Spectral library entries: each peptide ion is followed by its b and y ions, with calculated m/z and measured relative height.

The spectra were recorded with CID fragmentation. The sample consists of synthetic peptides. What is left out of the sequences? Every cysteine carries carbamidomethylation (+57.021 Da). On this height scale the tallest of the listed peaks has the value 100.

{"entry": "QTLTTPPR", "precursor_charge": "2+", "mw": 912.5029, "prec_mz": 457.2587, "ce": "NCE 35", "data": {"175.1190": [1, "y1"],"230.1135": [7, "b2"],"235.6397": [1, "y4²⁺"],"272.1717": [2, "y2"],"286.1635": [1, "y5²⁺"],"342.7056": [1, "y6²⁺"],"343.1976": [4, "b3"],"369.2245": [100, "y3"],"393.2294": [1, "y7²⁺"],"444.2453": [3, "b4"],"470.2722": [31, "y4"],"545.2930": [4, "b5"],"571.3198": [21, "y5"],"642.3457": [1, "b6"],"684.4039": [15, "y6"],"739.3985": [1, "b7"],"785.4516": [4, "y7"]}}

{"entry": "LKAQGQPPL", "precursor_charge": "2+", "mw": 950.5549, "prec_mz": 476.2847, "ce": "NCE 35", "data": {"221.1446": [1, "b4²⁺"],"229.1547": [9, "y2"],"242.1863": [9, "b2"],"313.2234": [1, "b3"],"326.2074": [100, "y3"],"362.2110": [1, "b7²⁺"],"410.7374": [5, "b8²⁺"],"419.7427": [1, "y8²⁺"],"441.2820": [7, "b4"],"454.2660": [1, "y4"],"498.3035": [2, "b5"],"511.2875": [3, "y5"],"626.3621": [77, "b6"],"639.3461": [1, "y6"],"710.3832": [17, "y7"],"723.4148": [5, "b7"],"820.4676": [1, "b8"],"838.4781": [1, "y8"]}}

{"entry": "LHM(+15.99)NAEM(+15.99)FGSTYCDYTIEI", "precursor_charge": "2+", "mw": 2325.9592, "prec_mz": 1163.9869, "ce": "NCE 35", "data": {"475.2762": [2, "y4"],"512.2286": [1, "b4"],"583.2657": [5, "b5"],"626.2603": [2, "b11²⁺"],"707.7919": [1, "b12²⁺"],"712.3083": [14, "b6"],"753.3665": [1, "y6"],"845.3207": [1, "b14²⁺"],"859.3437": [8, "b7"],"913.3972": [11, "y7"],"977.3762": [25, "b16²⁺"],"1006.4121": [19, "b8"],"1033.9182": [39, "b17²⁺"],"1063.4336": [26, "b9"],"1076.4604": [16, "y8"],"1098.4396": [100, "b18²⁺"],"1107.4448": [4, "y18²⁺"],"1150.4656": [9, "b10"],"1177.5082": [2, "y9"],"1251.5133": [14, "b11"],"1321.5616": [9, "y11"],"1414.5767": [22, "b12"],"1468.6301": [8, "y12"],"1574.6073": [6, "b13"],"1615.6655": [6, "y13"],"1689.6342": [17, "b14"],"1744.7080": [3, "y14"],"1815.7452": [1, "y15"],"1852.6975": [14, "b15"],"1953.7452": [5, "b16"]}}

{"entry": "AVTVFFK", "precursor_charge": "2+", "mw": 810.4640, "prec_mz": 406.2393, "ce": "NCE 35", "data": {"147.1128": [1, "y1"],"171.1128": [28, "b2"],"270.6627": [1, "y4²⁺"],"272.1605": [4, "b3"],"294.1812": [1, "y2"],"321.1865": [4, "y5²⁺"],"371.2289": [3, "b4"],"441.2496": [7, "y3"],"518.2973": [1, "b5"],"540.3181": [8, "y4"],"641.3657": [100, "y5"],"665.3657": [1, "b6"],"740.4341": [1, "y6"]}}

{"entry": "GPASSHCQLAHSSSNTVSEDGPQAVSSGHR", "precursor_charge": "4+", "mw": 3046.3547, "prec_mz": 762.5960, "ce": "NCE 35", "data": {"226.1186": [3, "b3"],"272.1353": [3, "y5²⁺"],"281.1473": [2, "y8³⁺"],"312.1779": [6, "y2"],"313.1506": [4, "b4"],"313.4983": [4, "y9³⁺"],"321.6695": [5, "y6²⁺"],"349.1398": [3, "b7²⁺"],"357.1881": [5, "y7²⁺"],"369.1993": [7, "y3"],"370.8477": [2, "y11³⁺"],"400.1827": [3, "b5"],"413.1690": [3, "b8²⁺"],"421.2174": [3, "y8²⁺"],"442.8726": [8, "y13³⁺"],"456.2314": [20, "y4"],"469.7111": [40, "b9²⁺"],"469.7438": [40, "y9²⁺"],"469.8738": [40, "b14³⁺"],"498.2545": [61, "y10²⁺"],"505.2296": [9, "b10²⁺"],"537.2416": [2, "b6"],"543.2634": [99, "y5"],"547.5923": [3, "y16³⁺"],"555.7679": [10, "y11²⁺"],"573.7591": [21, "b11²⁺"],"574.5935": [5, "b17³⁺"],"576.6030": [2, "y17³⁺"],"603.6042": [5, "b18³⁺"],"605.6136": [7, "y18³⁺"],"617.2751": [12, "b12²⁺"],"620.2892": [6, "y12²⁺"],"634.6243": [13, "y19³⁺"],"642.3318": [57, "y6"],"660.7911": [13, "b13²⁺"],"663.8053": [12, "y13²⁺"],"680.3106": [17, "y20³⁺"],"697.2722": [12, "b7"],"703.9678": [4, "b21³⁺"],"703.9897": [4, "y21³⁺"],"704.3071": [4, "b14²⁺"],"713.3395": [58, "y14²⁺"],"713.3689": [58, "y7"],"741.6843": [11, "y22³⁺"],"784.3705": [10, "y23³⁺"],"802.6840": [73, "b24³⁺"],"811.8524": [34, "b16²⁺"],"825.3308": [3, "b8"],"835.7068": [5, "b25³⁺"],"841.4275": [7, "y8"],"861.3867": [57, "b17²⁺"],"864.7175": [17, "b26³⁺"],"883.4004": [11, "y25³⁺"],"893.7281": [4, "b27³⁺"],"904.9026": [31, "b18²⁺"],"907.9168": [11, "y18²⁺"],"912.4111": [9, "y26³⁺"],"912.7354": [9, "b28³⁺"],"938.4149": [25, "b9"],"938.4802": [25, "y9"],"941.4218": [25, "y27³⁺"],"951.4329": [23, "y19²⁺"],"958.4216": [1, "b29³⁺"],"965.1008": [16, "y28³⁺"],"969.4240": [37, "b19²⁺"],"995.5017": [17, "y10"],"997.4517": [1, "y29³⁺"],"1009.4520": [18, "b10"],"1026.9374": [100, "b20²⁺"],"1055.4481": [90, "b21²⁺"],"1055.4808": [90, "y21²⁺"],"1110.5287": [10, "y11"],"1168.0038": [5, "b23²⁺"],"1176.0521": [1, "y23²⁺"],"1203.5223": [9, "b24²⁺"],"1239.5713": [2, "y12"],"1253.0566": [5, "b25²⁺"],"1324.5969": [1, "y25²⁺"],"1326.6033": [6, "y13"],"1368.5994": [1, "b28²⁺"],"1521.6499": [2, "b15"]}}

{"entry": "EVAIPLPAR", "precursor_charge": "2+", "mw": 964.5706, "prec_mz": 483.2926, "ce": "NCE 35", "data": {"175.1190": [1, "y1"],"229.1183": [2, "b2"],"246.1561": [1, "y2"],"277.1765": [3, "y5²⁺"],"300.1554": [7, "b3"],"333.7185": [1, "y6²⁺"],"343.2088": [3, "y3"],"369.2371": [1, "y7²⁺"],"413.2395": [25, "b4"],"418.7713": [1, "y8²⁺"],"456.2929": [1, "y4"],"510.2922": [1, "b5"],"553.3456": [100, "y5"],"623.3763": [1, "b6"],"666.4297": [2, "y6"],"720.4291": [1, "b7"],"737.4669": [6, "y7"],"791.4662": [1, "b8"]}}

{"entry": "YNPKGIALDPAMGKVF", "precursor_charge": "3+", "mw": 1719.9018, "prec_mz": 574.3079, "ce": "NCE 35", "data": {"166.0863": [2, "y1"],"252.1343": [1, "b4²⁺"],"265.1547": [2, "y2"],"278.1135": [14, "b2"],"291.1594": [1, "y5²⁺"],"337.1870": [1, "b6²⁺"],"375.1663": [100, "b3"],"375.2044": [100, "y7²⁺"],"393.2496": [2, "y3"],"429.2476": [5, "b8²⁺"],"432.7178": [21, "y8²⁺"],"450.2711": [23, "y4"],"486.7611": [37, "b9²⁺"],"489.2599": [4, "y9²⁺"],"503.2613": [2, "b4"],"524.7784": [5, "y10²⁺"],"535.2875": [11, "b10²⁺"],"560.2827": [4, "b5"],"581.3116": [18, "y5"],"581.3204": [18, "y11²⁺"],"609.8312": [1, "y12²⁺"],"636.3263": [22, "b12²⁺"],"652.3487": [10, "y6"],"664.8370": [3, "b13²⁺"],"673.3668": [3, "b6"],"673.8787": [2, "y13²⁺"],"722.4050": [64, "y14²⁺"],"728.8845": [21, "b14²⁺"],"744.4039": [5, "b7"],"749.4014": [35, "y7"],"778.4187": [93, "b15²⁺"],"779.4265": [21, "y15²⁺"],"857.4880": [11, "b8"],"864.4284": [6, "y8"],"972.5149": [53, "b9"],"977.5125": [1, "y9"],"1048.5496": [1, "y10"],"1140.6047": [1, "b11"],"1218.6552": [1, "y12"],"1271.6453": [1, "b12"],"1328.6667": [1, "b13"]}}

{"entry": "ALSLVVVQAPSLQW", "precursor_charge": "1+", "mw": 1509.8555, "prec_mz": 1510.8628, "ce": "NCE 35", "data": {"446.2398": [1, "y3"],"484.3130": [2, "b5"],"533.2719": [1, "y4"],"583.3813": [6, "b6"],"630.3246": [31, "y5"],"682.4498": [9, "b7"],"701.3617": [38, "y6"],"810.5084": [13, "b8"],"829.4203": [33, "y7"],"881.5455": [100, "b9"],"928.4887": [19, "y8"],"978.5983": [4, "b10"],"1027.5571": [9, "y9"],"1065.6302": [4, "b11"],"1126.6255": [3, "y10"],"1178.7144": [63, "b12"],"1239.7096": [2, "y11"],"1306.7729": [82, "b13"],"1326.7416": [5, "y12"],"1439.8257": [1, "y13"]}}

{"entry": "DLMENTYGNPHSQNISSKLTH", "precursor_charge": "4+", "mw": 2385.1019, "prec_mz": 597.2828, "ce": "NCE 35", "data": {"195.7833": [1, "y5³⁺"],"229.1183": [56, "b2"],"257.1244": [2, "y2"],"262.4887": [2, "y7³⁺"],"293.1714": [2, "y5²⁺"],"300.5030": [2, "y8³⁺"],"336.6874": [4, "y6²⁺"],"343.1892": [3, "y9³⁺"],"360.1588": [27, "b3"],"370.2085": [3, "y3"],"372.1999": [3, "y10³⁺"],"393.2294": [2, "y7²⁺"],"417.8862": [8, "y11³⁺"],"450.2371": [41, "y12³⁺"],"450.2509": [41, "y8²⁺"],"488.2514": [37, "y13³⁺"],"489.2014": [31, "b4"],"498.3035": [7, "y4"],"507.2586": [77, "y14³⁺"],"557.7962": [9, "y10²⁺"],"561.6130": [100, "y15³⁺"],"585.3355": [36, "y5"],"603.2443": [1, "b5"],"626.3256": [8, "y11²⁺"],"672.3675": [22, "y6"],"672.9742": [11, "b18³⁺"],"674.8521": [35, "y12²⁺"],"680.2853": [7, "b12²⁺"],"704.2920": [27, "b6"],"731.8735": [16, "y13²⁺"],"744.3514": [27, "b20³⁺"],"757.6989": [20, "y20³⁺"],"760.3842": [93, "y14²⁺"],"785.4516": [3, "y7"],"801.3361": [9, "b14²⁺"],"841.9159": [49, "y15²⁺"],"867.3553": [7, "b7"],"892.4398": [20, "y16²⁺"],"899.4945": [2, "y8"],"901.3941": [1, "b16²⁺"],"924.3768": [5, "b8"],"949.4612": [31, "y17²⁺"],"1013.9825": [3, "y18²⁺"],"1027.5531": [1, "y9"],"1038.4197": [5, "b9"],"1079.5027": [1, "y19²⁺"],"1114.5851": [1, "y10"],"1135.4724": [1, "b10"],"1348.6968": [1, "y12"],"1359.5634": [1, "b12"],"1487.6219": [1, "b13"]}}

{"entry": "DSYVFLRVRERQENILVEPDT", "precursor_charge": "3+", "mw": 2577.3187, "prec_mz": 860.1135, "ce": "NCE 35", "data": {"332.1452": [42, "y3"],"366.1296": [3, "b3"],"441.2294": [1, "b7²⁺"],"461.1878": [9, "y4"],"465.1980": [2, "b4"],"560.2562": [12, "y5"],"568.8142": [7, "b9²⁺"],"612.2664": [3, "b5"],"633.3355": [39, "b10²⁺"],"657.3384": [2, "y11²⁺"],"721.8597": [2, "y12²⁺"],"725.3505": [2, "b6"],"775.4153": [17, "b12²⁺"],"786.4244": [5, "y7"],"799.9103": [5, "y13²⁺"],"839.9366": [100, "b13²⁺"],"849.4445": [5, "y14²⁺"],"881.4516": [6, "b7"],"896.9581": [8, "b14²⁺"],"900.4673": [4, "y8"],"927.4951": [2, "y15²⁺"],"953.5001": [41, "b15²⁺"],"980.5200": [12, "b8"],"1010.0422": [67, "b16²⁺"],"1029.5099": [8, "y9"],"1059.5764": [50, "b17²⁺"],"1107.1055": [16, "y18²⁺"],"1136.6211": [6, "b9"],"1157.5685": [2, "y10"],"1172.6240": [1, "b19²⁺"],"1188.6372": [1, "y19²⁺"],"1230.1376": [6, "b20²⁺"],"1232.1532": [3, "y20²⁺"],"1265.6637": [1, "b10"],"1313.6696": [10, "y11"],"1421.7648": [1, "b11"],"1442.7122": [2, "y12"],"1549.8234": [1, "b12"],"1678.8660": [1, "b13"]}}

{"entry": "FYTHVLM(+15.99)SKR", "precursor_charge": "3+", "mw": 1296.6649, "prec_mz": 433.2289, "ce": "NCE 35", "data": {"152.1106": [1, "y2²⁺"],"175.1190": [2, "y1"],"195.6266": [1, "y3²⁺"],"269.1443": [1, "y4²⁺"],"275.1264": [1, "b4²⁺"],"311.1390": [8, "b2"],"325.6863": [3, "y5²⁺"],"375.2206": [5, "y6²⁺"],"381.2027": [1, "b6²⁺"],"390.2459": [3, "y3"],"412.1867": [27, "b3"],"443.7500": [11, "y7²⁺"],"454.7204": [1, "b7²⁺"],"494.2738": [100, "y8²⁺"],"498.2364": [1, "b8²⁺"],"537.2814": [3, "y4"],"549.2456": [1, "b4"],"562.2839": [1, "b9²⁺"],"575.8055": [17, "y9²⁺"],"648.3140": [1, "b5"],"650.3654": [3, "y5"],"749.4338": [3, "y6"],"761.3981": [1, "b6"],"886.4927": [1, "y7"],"908.4335": [1, "b7"],"995.4655": [1, "b8"]}}

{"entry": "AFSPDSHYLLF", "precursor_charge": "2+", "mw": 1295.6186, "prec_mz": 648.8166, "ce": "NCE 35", "data": {"219.1128": [6, "b2"],"279.1703": [23, "y2"],"306.1448": [11, "b3"],"390.2080": [1, "y6²⁺"],"392.2544": [2, "y3"],"403.1976": [1, "b4"],"453.1931": [1, "b8²⁺"],"496.2478": [15, "y8²⁺"],"509.7351": [8, "b9²⁺"],"518.2245": [1, "b5"],"539.7639": [37, "y9²⁺"],"555.3177": [2, "y4"],"566.2771": [100, "b10²⁺"],"605.2566": [2, "b6"],"613.2980": [3, "y10²⁺"],"692.3766": [1, "y5"],"742.3155": [3, "b7"],"779.4086": [2, "y6"],"894.4356": [2, "y7"],"905.3788": [3, "b8"],"991.4883": [26, "y8"],"1018.4629": [44, "b9"],"1078.5204": [24, "y9"],"1131.5470": [43, "b10"],"1225.5887": [1, "y10"]}}

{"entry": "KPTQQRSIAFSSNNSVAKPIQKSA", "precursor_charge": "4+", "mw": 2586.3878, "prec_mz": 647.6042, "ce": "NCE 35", "data": {"217.1239": [1, "y4²⁺"],"226.1550": [7, "b2"],"228.1343": [1, "b4²⁺"],"247.1452": [1, "b6³⁺"],"257.8289": [2, "y7³⁺"],"276.1559": [1, "b7³⁺"],"292.1635": [1, "b5²⁺"],"305.1819": [9, "y3"],"313.8505": [1, "b8³⁺"],"322.1923": [4, "y6²⁺"],"327.2027": [1, "b3"],"337.5296": [1, "b9³⁺"],"370.2141": [4, "b6²⁺"],"381.5558": [1, "y11³⁺"],"386.2398": [5, "y7²⁺"],"386.5524": [5, "b10³⁺"],"413.7301": [3, "b7²⁺"],"415.5630": [6, "b11³⁺"],"419.5701": [1, "y12³⁺"],"421.7584": [7, "y8²⁺"],"433.2405": [8, "y4"],"448.5808": [1, "y13³⁺"],"455.2613": [4, "b4"],"470.2722": [10, "b8²⁺"],"471.2926": [20, "y9²⁺"],"477.5914": [1, "y14³⁺"],"482.5880": [4, "b13³⁺"],"505.7907": [14, "b9²⁺"],"514.8086": [16, "y10²⁺"],"520.6024": [14, "b14³⁺"],"526.6143": [7, "y15³⁺"],"546.3246": [5, "y5"],"549.6130": [41, "b15³⁺"],"571.8300": [9, "y11²⁺"],"579.3250": [27, "b10²⁺"],"582.6358": [4, "b16³⁺"],"583.3198": [5, "b5"],"606.3149": [7, "b17³⁺"],"616.9987": [68, "y18³⁺"],"622.8409": [19, "b11²⁺"],"643.3774": [1, "y6"],"666.3569": [36, "b12²⁺"],"669.0323": [3, "y19³⁺"],"672.3675": [6, "y13²⁺"],"681.3641": [6, "b19³⁺"],"711.7186": [6, "y20³⁺"],"715.8835": [14, "y14²⁺"],"719.0588": [12, "b20³⁺"],"723.3784": [44, "b13²⁺"],"739.4210": [3, "b6"],"754.4047": [10, "y21³⁺"],"761.7450": [60, "b21³⁺"],"771.4723": [23, "y7"],"780.3999": [37, "b14²⁺"],"788.0873": [39, "y22³⁺"],"789.4177": [12, "y15²⁺"],"804.4433": [100, "b22³⁺"],"823.9159": [60, "b15²⁺"],"824.9363": [32, "y16²⁺"],"826.4530": [2, "b7"],"833.4540": [7, "b23³⁺"],"842.5094": [51, "y8"],"873.4501": [52, "b16²⁺"],"881.4783": [3, "y17²⁺"],"908.9686": [100, "b17²⁺"],"939.5370": [3, "b8"],"941.5778": [12, "y9"],"973.0161": [17, "b18²⁺"],"1003.0449": [1, "y19²⁺"],"1010.5742": [4, "b9"],"1021.5425": [3, "b19²⁺"],"1028.6099": [22, "y10"],"1078.0846": [11, "b20²⁺"],"1142.1139": [8, "b21²⁺"],"1157.6426": [1, "b10"],"1181.6273": [1, "y22²⁺"],"1244.6746": [1, "b11"],"1256.6957": [1, "y12"],"1343.7278": [1, "y13"],"1430.7598": [1, "y14"],"1445.7495": [1, "b13"],"1559.7925": [1, "b14"],"1577.8282": [1, "y15"],"1646.8245": [1, "b15"],"1816.9301": [1, "b17"]}}

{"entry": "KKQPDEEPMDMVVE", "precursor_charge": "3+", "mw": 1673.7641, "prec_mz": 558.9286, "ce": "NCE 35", "data": {"247.1288": [7, "y2"],"257.1972": [1, "b2"],"299.1714": [1, "b5²⁺"],"346.1973": [1, "y3"],"385.2558": [1, "b3"],"428.2140": [1, "b7²⁺"],"477.2377": [5, "y4"],"482.3085": [5, "b4"],"542.2606": [2, "b9²⁺"],"592.2647": [1, "y5"],"597.3355": [1, "b5"],"599.7740": [3, "b10²⁺"],"665.2943": [4, "b11²⁺"],"714.8285": [57, "b12²⁺"],"723.3052": [1, "y6"],"726.3781": [1, "b6"],"764.3627": [100, "b13²⁺"],"773.8418": [1, "y13²⁺"],"820.3579": [1, "y7"],"855.4207": [1, "b7"],"949.4005": [1, "y8"],"952.4734": [1, "b8"],"1083.5139": [1, "b9"],"1329.5813": [1, "b11"]}}